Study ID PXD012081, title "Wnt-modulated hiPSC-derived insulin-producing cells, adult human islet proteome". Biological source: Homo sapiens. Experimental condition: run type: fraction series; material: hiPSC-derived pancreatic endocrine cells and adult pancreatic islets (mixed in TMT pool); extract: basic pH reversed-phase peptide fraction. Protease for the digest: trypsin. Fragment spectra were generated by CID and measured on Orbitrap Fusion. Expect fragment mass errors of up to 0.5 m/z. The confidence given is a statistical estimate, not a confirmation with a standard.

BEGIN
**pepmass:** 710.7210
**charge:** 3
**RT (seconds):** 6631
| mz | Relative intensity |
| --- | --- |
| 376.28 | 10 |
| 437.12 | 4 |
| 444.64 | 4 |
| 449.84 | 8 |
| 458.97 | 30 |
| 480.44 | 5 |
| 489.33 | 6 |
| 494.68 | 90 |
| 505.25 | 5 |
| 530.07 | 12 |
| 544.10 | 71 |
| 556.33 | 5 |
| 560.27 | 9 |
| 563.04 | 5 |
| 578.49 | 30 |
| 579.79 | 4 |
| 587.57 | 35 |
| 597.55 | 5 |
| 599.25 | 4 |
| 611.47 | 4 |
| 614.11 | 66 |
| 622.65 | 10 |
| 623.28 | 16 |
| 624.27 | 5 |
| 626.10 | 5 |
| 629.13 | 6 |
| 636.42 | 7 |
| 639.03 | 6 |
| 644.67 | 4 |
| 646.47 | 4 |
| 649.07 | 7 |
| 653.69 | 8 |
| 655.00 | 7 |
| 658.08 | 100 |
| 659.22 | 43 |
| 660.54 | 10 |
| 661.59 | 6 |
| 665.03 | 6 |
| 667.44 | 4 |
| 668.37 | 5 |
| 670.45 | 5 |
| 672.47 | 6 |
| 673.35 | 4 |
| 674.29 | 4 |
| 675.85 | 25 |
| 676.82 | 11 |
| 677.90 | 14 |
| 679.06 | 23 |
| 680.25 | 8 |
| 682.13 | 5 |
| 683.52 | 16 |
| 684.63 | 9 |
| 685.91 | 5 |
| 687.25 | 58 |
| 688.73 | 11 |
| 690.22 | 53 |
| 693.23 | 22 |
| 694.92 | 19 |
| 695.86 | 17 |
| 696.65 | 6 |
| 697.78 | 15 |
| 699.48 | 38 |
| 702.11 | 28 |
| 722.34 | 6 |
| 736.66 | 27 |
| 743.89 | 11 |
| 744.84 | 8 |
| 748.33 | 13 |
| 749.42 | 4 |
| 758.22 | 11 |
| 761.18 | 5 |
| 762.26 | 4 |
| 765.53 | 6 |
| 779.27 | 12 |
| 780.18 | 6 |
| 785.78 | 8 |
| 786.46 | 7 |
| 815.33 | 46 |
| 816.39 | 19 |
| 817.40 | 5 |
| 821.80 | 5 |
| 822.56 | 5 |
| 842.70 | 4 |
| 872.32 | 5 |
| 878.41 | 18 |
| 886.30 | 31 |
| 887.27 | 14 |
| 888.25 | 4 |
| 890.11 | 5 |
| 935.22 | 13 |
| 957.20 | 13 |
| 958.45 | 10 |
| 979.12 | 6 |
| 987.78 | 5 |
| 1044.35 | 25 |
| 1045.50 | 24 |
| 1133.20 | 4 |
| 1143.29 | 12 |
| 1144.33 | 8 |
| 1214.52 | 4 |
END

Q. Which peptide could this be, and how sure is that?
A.
  [+229.1629]-ETAFTHAVSAAGVVNAISR (very strong, 99%)

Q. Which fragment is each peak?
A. 458.97: b6^2; 494.68: b7^2; 544.10: b8^2; 560.27: y5; 587.57: b9^2; 622.65: b10^2; 658.08: b11^2; 687.25: b12^2; 736.66: b13^2; 758.22: y7; 779.27: b5; 780.18: b5 isotope; 785.78: b14^2; 815.33: y8; 816.39: y8 isotope; 878.41: b16^2; 886.30: y9 or y18^2; 935.22: b17^2; 957.20: y10; 1044.35: y11; 1214.52: y13